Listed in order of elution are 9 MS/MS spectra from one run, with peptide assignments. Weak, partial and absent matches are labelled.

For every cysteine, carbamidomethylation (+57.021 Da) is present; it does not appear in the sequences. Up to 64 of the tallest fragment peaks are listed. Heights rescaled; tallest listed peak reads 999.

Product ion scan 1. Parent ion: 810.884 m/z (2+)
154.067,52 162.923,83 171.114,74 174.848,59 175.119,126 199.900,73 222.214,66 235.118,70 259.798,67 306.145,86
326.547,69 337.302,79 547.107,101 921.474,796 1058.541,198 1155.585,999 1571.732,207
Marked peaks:
175.119	y1 +R
921.474	y9
1058.541	y10 +H
1155.585	y11 +P
306.145	b3 +FGT
171.114	int. GL
235.118	int. PH
Match: FGTCPHGGYGLGLER (confidence 0.90)
Molecular formula: C71H105N21O21S
Monoisotopic mass: 1619.7515 Da
Explained intensity: 73%
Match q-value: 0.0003
Observed mass: 1619.753 Da

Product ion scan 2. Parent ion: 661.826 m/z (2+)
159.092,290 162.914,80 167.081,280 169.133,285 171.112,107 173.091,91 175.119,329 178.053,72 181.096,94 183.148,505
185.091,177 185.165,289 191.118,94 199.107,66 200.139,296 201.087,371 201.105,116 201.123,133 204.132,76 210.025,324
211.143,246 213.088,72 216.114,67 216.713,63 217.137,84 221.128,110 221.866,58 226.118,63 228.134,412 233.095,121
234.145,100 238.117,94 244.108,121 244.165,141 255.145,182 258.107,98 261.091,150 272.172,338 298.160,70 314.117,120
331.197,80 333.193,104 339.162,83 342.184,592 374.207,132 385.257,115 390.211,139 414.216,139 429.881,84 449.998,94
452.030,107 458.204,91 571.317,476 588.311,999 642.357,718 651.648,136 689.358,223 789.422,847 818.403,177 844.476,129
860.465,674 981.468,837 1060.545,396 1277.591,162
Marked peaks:
333.193	y2 +WK
390.211	y3 +G
588.311	y5 +PT
689.358	y6 +T
818.403	y7 +E
981.468	y8 +Y
342.184	b3 +MPL
201.105	a2
374.207	int. PLY
159.092	immonium W
Match: MPLYETPTGWK (confidence 0.99)
Molecular formula: C62H91N13O17S
Monoisotopic mass: 1321.6377 Da
Explained intensity: 25%
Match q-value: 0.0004
Observed mass: 1321.637 Da
Likely co-fragmented peptide: EMAEAFAGEIPR [z=2] - y1 175.119, b2 261.091, y2 272.172, y3 385.257, y5 571.317, y6 642.357, y7 789.422, y8 860.465, y10 1060.545

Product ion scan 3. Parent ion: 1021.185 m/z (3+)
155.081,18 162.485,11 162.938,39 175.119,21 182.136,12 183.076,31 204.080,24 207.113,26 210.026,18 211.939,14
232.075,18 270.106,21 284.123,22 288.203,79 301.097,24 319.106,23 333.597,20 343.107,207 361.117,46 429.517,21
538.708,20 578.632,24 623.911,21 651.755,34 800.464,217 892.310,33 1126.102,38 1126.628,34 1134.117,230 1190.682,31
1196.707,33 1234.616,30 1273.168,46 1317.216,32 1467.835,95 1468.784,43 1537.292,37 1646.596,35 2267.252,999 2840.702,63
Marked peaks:
175.119	y1 +R
288.203	y2 +I
800.464	y7
2267.252	y21
361.117	b3 +EAC
183.076	b2-H2O
343.107	b3-H2O
155.081	int. PG
204.080	int. AC-CO
232.075	int. AC
284.123	int. EPG
301.097	int. CAS-H2O
319.106	int. CAS
Match: EACASFEPGSIQYRPVGIALDTKGPEIR (confidence 0.60)
Observed mass: 3060.533 Da

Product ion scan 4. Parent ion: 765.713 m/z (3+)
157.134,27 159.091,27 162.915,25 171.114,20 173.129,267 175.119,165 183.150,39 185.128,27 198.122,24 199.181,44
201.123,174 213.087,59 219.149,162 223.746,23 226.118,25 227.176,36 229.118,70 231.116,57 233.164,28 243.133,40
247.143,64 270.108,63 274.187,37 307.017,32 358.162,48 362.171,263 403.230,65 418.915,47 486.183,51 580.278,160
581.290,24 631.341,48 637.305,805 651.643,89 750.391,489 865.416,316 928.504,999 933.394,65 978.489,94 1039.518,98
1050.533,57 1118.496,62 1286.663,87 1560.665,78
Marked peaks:
175.119	y1 +R
580.278	y5
637.305	y6 +G
750.391	y7 +L
865.416	y8 +D
201.123	b2 +SI
173.129	a2
157.134	int. IA-CO
171.114	int. LG
185.128	int. IA
213.087	int. PD
229.118	int. LD
270.108	int. PDG
486.183	int. PDGSE
Match: SIPDGSEKGDFIALDLGGSNFR (confidence 0.90)
Molecular formula: C100H155N27O35
Monoisotopic mass: 2294.1179 Da
Explained intensity: 49%
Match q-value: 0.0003
Observed mass: 2294.117 Da

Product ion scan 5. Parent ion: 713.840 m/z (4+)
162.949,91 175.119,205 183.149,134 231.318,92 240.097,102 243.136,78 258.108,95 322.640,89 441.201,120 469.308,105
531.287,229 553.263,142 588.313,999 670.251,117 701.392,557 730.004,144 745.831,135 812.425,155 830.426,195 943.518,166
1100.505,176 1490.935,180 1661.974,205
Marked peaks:
175.119	y1 +R
531.287	y5
588.313	y6 +G
701.392	y7 +L
943.518	y9 +LE
258.108	b2 +EQ
812.425	y8-H2O
240.097	b2-H2O
Match: EQPLDDEMKEAFQNAYLELGGLGER (confidence 0.90)
Molecular formula: C123H190N32O44S
Monoisotopic mass: 2851.3334 Da
Explained intensity: 56%
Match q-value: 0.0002
Observed mass: 2851.331 Da

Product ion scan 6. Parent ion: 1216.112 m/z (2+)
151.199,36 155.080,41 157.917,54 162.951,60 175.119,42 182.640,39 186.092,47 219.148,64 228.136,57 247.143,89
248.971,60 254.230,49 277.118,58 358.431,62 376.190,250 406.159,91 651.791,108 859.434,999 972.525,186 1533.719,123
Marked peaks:
175.119	y1 +R
859.434	y7
972.525	y8 +L
247.143	b2 +VF
376.190	b3 +E
219.148	a2
228.136	int. IN
277.118	int. FE
406.159	int. FEE
Match: VFEEINIDLQEELPSLWNSR (confidence 0.90)
Molecular formula: C109H167N27O36
Monoisotopic mass: 2430.2067 Da
Explained intensity: 73%
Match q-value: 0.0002
Observed mass: 2430.209 Da

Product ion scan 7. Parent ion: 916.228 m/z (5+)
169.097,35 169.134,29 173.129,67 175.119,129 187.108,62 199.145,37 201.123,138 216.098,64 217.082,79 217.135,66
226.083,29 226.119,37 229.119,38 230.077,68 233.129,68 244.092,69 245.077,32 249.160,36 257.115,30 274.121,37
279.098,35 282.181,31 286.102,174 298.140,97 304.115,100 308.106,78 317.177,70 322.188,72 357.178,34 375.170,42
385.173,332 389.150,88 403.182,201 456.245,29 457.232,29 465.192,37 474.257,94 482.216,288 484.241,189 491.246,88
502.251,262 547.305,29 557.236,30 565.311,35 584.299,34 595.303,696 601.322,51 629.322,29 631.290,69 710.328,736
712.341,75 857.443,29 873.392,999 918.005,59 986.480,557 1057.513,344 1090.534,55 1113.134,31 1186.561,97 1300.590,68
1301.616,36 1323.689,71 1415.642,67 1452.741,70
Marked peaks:
175.119	y1 +R
322.188	y2 +F
482.216	y3 +C
595.303	y4 +I
710.328	y5 +D
873.392	y6 +Y
986.480	y7 +L
1057.513	y8 +A
1186.561	y9 +E
1300.590	y10 +N
187.108	b2 +VS
403.182	b4 +DT
502.251	b5 +V
601.322	b6 +V
465.192	y3-NH3
169.097	b2-H2O
385.173	b4-H2O
484.241	b5-H2O
474.257	a5
173.129	int. TV-CO
199.145	int. VV
201.123	int. TV
216.098	int. NT
217.082	int. DT
226.083	int. EN-H2O
229.119	int. VE
230.077	int. DN
244.092	int. EN
245.077	int. DE
274.121	int. CI
279.098	int. YD
286.102	int. SDT-H2O
304.115	int. SDT
308.106	int. FC
389.150	int. CID
456.245	int. LVEN
Match: VSDTVVEPYNATLSVHQLVENTDETFCIDNEALYDICFR (confidence 0.90)
Molecular formula: C199H302N50O70S2
Monoisotopic mass: 4576.1050 Da
Explained intensity: 82%
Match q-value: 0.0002
Observed mass: 4576.104 Da

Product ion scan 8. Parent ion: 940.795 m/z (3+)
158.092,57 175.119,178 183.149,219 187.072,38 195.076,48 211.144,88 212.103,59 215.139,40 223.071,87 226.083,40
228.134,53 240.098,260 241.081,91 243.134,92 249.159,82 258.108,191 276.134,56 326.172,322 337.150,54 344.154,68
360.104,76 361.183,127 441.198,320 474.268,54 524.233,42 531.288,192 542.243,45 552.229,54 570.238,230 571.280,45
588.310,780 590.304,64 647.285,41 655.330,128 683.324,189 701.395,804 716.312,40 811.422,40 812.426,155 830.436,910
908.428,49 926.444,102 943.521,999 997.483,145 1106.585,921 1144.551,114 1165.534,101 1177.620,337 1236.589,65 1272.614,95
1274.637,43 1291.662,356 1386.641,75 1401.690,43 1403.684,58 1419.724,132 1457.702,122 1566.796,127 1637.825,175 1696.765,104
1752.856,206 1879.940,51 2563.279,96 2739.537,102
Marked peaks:
175.119	y1 +R
361.183	y3 +GE
474.268	y4 +L
531.288	y5 +G
588.310	y6 +G
701.395	y7 +L
830.436	y8 +E
943.521	y9 +L
1106.585	y10 +Y
1177.620	y11 +A
1291.662	y12 +N
1419.724	y13 +Q
1566.796	y14 +F
1637.825	y15 +A
1752.856	y16 +D
2563.279	y23
258.108	b2 +EQ
158.092	y1-NH3
344.154	y3-NH3
571.280	y6-NH3
812.426	y8-H2O
1274.637	y12-NH3
240.098	b2-H2O
241.081	b2-NH3
337.150	b3-H2O
1165.534	b10-H2O
183.149	int. PL-CO
187.072	int. DA
211.144	int. PL
215.139	int. EL-CO
228.134	int. LGG
243.134	int. EL
276.134	int. FQ
326.172	int. PLD
360.104	int. DDE
441.198	int. PLDD
570.238	int. PLDDE
683.324	int. PLDDEL
Match: EQPLDDELKDAFQNAYLELGGLGER (confidence 0.99)
Molecular formula: C123H190N32O44
Monoisotopic mass: 2819.3614 Da
Explained intensity: 83%
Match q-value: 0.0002
Observed mass: 2819.363 Da

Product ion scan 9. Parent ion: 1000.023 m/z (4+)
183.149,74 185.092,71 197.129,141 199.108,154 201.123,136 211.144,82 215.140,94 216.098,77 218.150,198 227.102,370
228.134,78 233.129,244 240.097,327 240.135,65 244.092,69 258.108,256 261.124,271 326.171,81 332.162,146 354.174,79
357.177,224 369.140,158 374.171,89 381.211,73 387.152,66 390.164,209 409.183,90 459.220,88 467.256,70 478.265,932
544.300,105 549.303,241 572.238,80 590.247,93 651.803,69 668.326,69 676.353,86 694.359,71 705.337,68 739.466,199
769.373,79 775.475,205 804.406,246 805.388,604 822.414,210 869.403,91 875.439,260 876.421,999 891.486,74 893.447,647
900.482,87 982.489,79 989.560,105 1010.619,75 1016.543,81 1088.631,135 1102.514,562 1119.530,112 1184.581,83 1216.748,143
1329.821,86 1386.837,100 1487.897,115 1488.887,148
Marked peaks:
218.150	y2 +AK
381.211	y3 +Y
478.265	y4 +P
549.303	y5 +A
775.475	y7 +LL
989.560	y9 +VD
1088.631	y10 +V
1216.748	y11 +K
1329.821	y12 +I
1386.837	y13 +G
1487.897	y14 +T
676.353	b7
805.388	b8 +E
876.421	b9 +A
1102.514	b11 +PE
201.123	y2-NH3
185.092	a2
199.108	int. PE-CO
227.102	int. PE
233.129	int. PY-CO
240.097	int. EQ-H2O
258.108	int. EQ
261.124	int. PY
332.162	int. APY
357.177	int. VEQ
369.140	int. EQE-H2O
374.171	int. PEF
387.152	int. EQE
409.183	int. HAEA
590.247	int. PEFTD
Match: (-17.03)-QTAAIHAEAPEFTDM(+15.99)SVEQEILVTGIKVVDLLAPYAK (confidence 0.90)
Molecular formula: C180H286N42O58S
Monoisotopic mass: 3996.0442 Da
Explained intensity: 64%
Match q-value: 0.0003
Observed mass: 3996.063 Da

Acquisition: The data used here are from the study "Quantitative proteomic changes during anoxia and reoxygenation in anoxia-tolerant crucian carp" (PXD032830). Tissue lysis, acetone precipitation, reduction and alkylation, trypsin digestion, ZipTip C18 cleanup; nano-LC on a 50 cm PepMap C18 column with a Q Exactive, data-dependent top-10 HCD, label-free quantification. The enzyme used for digestion was trypsin. These spectra were measured on Q Exactive.